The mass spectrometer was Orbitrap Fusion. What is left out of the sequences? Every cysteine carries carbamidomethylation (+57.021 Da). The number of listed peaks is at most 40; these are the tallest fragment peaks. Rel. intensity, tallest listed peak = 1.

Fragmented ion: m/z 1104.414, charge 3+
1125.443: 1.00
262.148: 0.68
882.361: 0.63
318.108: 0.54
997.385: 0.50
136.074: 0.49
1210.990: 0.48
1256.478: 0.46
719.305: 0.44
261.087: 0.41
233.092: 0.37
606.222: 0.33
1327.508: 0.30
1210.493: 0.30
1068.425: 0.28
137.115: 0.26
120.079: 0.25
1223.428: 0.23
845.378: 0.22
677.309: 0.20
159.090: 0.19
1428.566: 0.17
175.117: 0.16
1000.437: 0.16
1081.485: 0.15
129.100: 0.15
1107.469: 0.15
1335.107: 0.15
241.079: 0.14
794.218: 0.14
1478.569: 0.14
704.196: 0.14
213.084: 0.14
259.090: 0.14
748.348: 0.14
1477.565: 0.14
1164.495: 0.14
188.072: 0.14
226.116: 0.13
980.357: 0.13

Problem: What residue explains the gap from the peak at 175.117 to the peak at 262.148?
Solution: Measured gap 87.031 versus residue mass 87.032: a match to serine (S).

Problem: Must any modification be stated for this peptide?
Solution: Yes, the peptide has phosphorylation on S24.

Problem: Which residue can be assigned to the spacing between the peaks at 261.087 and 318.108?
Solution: Gap 57.021: glycine (G), residue mass 57.021.

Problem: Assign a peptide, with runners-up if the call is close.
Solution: MEGMDDDPEDRMSYLTAMGADYLS[+79.9663]CDSR, 98%

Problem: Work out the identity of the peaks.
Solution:
136.074  imm. Y
175.117  y(1)
213.084  internal-DP
233.092  a(2)
261.087  b(2)
262.148  y(2)
318.108  b(3)
606.222  y(5)-H3PO4
704.196  y(5)
719.305  y(6)-H3PO4
794.218  b(7)
882.361  y(7)-H3PO4
980.357  y(7)
997.385  y(8)-H3PO4
1068.425  y(9)-H3PO4
1125.443  y(10)-H3PO4
1210.493  y(21)-H3PO4++
1210.990  y(21)-H3PO4++ isotope
1223.428  y(10)
1256.478  y(11)-H3PO4
1327.508  y(12)-H3PO4
1428.566  y(13)-H3PO4